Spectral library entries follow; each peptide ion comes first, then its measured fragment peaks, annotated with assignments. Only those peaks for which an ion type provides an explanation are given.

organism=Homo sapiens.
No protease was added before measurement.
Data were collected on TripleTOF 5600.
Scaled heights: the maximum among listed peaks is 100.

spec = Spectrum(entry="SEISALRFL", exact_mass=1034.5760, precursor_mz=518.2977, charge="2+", mz_array=[86.097,120.081,189.083,217.078,330.164,435.270,548.352,583.308,619.389,706.420,819.502], intensity_array=[26,19,39,44,10,7,25,6,28,100,24], ann=["immonium L/I","immonium F","a2","b2","b3","y3","y4","b6-H2O","y5","y6","y7"])
Estimated probability: 99%